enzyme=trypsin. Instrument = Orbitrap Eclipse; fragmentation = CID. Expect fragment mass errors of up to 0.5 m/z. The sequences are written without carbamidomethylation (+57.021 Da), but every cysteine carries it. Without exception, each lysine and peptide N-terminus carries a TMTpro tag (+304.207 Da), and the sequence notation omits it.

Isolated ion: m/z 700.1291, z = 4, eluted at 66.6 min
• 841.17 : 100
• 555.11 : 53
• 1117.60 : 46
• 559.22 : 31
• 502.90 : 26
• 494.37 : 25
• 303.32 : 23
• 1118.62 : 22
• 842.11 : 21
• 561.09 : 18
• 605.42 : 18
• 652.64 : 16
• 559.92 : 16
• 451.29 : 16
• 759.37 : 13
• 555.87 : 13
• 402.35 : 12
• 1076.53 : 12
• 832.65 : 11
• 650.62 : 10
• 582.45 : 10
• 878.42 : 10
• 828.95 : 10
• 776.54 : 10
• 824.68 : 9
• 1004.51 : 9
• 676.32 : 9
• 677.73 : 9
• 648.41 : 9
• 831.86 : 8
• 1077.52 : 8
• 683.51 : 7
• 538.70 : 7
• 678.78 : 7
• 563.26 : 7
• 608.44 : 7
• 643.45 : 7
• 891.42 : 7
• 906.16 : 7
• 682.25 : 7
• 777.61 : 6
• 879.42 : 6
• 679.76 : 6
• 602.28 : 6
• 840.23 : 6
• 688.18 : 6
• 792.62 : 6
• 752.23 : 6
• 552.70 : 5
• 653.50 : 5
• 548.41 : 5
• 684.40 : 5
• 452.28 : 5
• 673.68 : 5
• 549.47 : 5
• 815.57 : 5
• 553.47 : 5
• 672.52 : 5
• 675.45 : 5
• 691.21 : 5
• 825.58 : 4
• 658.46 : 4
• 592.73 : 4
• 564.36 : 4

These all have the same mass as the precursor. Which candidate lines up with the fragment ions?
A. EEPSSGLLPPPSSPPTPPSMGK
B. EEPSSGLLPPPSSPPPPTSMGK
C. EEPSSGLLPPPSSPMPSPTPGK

C fits best.

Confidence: near certain
Ions assigned: 841.17 y14++ | 1117.60 b8 | 502.90 b7++ | 494.37 y7++ | 303.32 y3++ | 605.42 y3 | 559.92 y8++ | 451.29 y1 | 402.35 y5++ | 1004.51 b7 | 563.26 b2 | 891.42 b6 | 906.16 b15++ | 452.28 y1 isotope